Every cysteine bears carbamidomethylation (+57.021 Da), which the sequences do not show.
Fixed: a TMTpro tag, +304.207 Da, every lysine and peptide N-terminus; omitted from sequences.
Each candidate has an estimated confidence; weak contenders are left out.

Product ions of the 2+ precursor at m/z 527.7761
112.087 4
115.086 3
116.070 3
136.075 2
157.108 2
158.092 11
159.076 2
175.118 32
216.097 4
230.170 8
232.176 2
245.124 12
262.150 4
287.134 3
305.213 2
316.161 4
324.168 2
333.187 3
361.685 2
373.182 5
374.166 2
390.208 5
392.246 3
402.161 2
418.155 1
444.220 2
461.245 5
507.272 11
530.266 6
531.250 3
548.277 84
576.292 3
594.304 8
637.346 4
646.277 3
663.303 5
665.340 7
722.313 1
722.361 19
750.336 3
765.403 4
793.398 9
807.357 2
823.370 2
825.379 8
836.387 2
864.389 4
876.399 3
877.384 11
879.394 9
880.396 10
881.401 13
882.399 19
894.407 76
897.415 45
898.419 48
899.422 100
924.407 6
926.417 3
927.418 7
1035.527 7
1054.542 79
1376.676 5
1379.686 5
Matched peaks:
175.118 → y1 +R
262.150 → y2 +S
333.187 → y3 +A
390.208 → y4 +G
461.245 → y5 +A
548.277 → y6 +S
663.303 → y7 +D
392.246 → b1 +S
507.272 → b2 +D
594.304 → b3 +S
665.340 → b4 +A
722.361 → b5 +G
793.398 → b6 +A
157.108 → y1-H2O
158.092 → y1-NH3
245.124 → y2-NH3
316.161 → y3-NH3
373.182 → y4-NH3
444.220 → y5-NH3
530.266 → y6-H2O
531.250 → y6-NH3
646.277 → y7-NH3
576.292 → b3-H2O
637.346 → a4
765.403 → a6
1054.542 → prec
216.097 → int. SAG
287.134 → int. SAGA
112.087 → immonium R-NH3
305.213 → whole tag
Call: SDSAGASR
Confidence: 99%
PTMs: only the fixed ones
Chemical formula: C35[13C]7H72N12[15N]2O17
Monoisotopic mass: 1053.5375 Da
Backbone bonds with an ion: 7 of 7
Source protein: Serine/threonine-protein phosphatase 4 regulatory subunit 2 (Ppp4r2, Q0VGB7)
Precursor neutral mass: 1053.538 Da

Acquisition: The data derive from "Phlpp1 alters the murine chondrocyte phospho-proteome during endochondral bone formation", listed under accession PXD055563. Taxonomy: Mus musculus. Conditions of this sample: material: chondrocytes; extract: total protein (unenriched); fraction: 11. Protease for the digest: trypsin. Source instrument: Orbitrap Fusion Lumos.